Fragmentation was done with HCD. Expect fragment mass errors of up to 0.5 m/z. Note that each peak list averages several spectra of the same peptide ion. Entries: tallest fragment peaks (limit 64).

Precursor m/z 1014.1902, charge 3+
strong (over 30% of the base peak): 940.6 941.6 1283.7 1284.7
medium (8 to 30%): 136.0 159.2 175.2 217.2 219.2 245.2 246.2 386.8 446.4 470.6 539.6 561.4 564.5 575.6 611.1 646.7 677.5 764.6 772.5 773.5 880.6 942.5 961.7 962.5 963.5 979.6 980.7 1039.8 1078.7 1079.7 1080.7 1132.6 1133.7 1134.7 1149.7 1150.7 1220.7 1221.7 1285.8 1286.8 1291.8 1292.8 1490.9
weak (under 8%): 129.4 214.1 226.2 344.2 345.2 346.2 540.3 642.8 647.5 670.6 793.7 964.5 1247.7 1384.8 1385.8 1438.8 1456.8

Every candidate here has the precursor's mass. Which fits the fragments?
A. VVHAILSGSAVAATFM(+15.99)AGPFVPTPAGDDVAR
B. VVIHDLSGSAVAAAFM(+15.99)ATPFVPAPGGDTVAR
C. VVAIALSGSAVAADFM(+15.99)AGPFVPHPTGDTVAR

B.

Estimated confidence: 99%
Explained peaks:
940.6	y10
1283.7	y13
941.6	y10 iso1
772.5	y8
575.6	b12²⁺
611.1	b13²⁺
1078.7	b11
773.5	y8 iso1
1149.7	b12
979.6	b10
646.7	b14²⁺
446.4	y4
1220.7	b13
1039.8	y11
1291.8	b14
980.7	b10 iso1
386.8	y8²⁺
880.6	a9
961.7	b10-H2O
246.2	y2
677.5	b6
1221.7	b13 iso1
175.2	y1
1150.7	b12 iso1
561.4	y5
764.6	b7
564.5	b5
1438.8	b15
345.2	y3
1385.8	y14 iso1
1384.8	y14